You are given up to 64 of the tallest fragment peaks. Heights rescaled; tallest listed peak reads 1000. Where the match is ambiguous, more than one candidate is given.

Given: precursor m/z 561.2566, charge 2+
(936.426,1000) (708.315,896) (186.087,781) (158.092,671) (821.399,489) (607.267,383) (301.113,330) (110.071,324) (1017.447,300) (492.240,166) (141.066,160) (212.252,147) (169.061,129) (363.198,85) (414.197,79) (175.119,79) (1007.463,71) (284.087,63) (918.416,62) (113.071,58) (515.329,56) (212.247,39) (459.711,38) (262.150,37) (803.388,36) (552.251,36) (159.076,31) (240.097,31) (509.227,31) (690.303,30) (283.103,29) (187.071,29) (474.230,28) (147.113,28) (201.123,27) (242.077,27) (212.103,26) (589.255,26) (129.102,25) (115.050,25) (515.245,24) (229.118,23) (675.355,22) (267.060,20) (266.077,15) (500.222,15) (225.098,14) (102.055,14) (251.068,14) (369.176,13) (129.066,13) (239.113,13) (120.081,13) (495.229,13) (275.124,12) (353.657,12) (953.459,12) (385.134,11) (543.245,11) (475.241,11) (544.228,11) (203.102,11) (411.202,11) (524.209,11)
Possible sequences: {"NADLTDETSR": "confident"}
Modifications: none
Formula: C43H72N14O21
Calculated monoisotopic mass: 1120.4996 Da
Mass error: -0.9 ppm
Matched intensity: 79%
Bonds covered: 9 of 9
From protein: YEATS domain-containing protein 2 (YEATS2, Q9ULM3)
Position in protein: 194-203
Protein's organism: Homo sapiens
Stretches of unproven order: none
Peak assignments:
ion	m/z
y1	175.119
y2	262.150
y3	363.198
y4	492.240
y5	607.267
y6	708.315
y7	821.399
y7(2+)	411.202
y8	936.426
y9	1007.463
b2	186.087
b3	301.113
b4	414.197
b5	515.245
y4-H2O	474.230
y5-H2O	589.255
y6-H2O	690.303
y7-H2O	803.388
y8-H2O	918.416
y8-H2O(2+)	459.711
y9-H2O(2+)	495.229
b2-NH3	169.061
b3-H2O	283.103
b3-NH3	284.087
a2	158.092
p-H2O(2+)	552.251
AD-CO internal	159.076
AD internal	187.071
DL-CO internal	201.123
DL internal	229.118
immonium E	102.055

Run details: The material is from Homo sapiens. Sample conditions: strain: U2OS; material: cells; extract: SUMO-modified peptides enriched; method: Q Exactive HF, unfractionated; fraction: unfractionated. Digestion: trypsin. MS2 fragmentation method: HCD.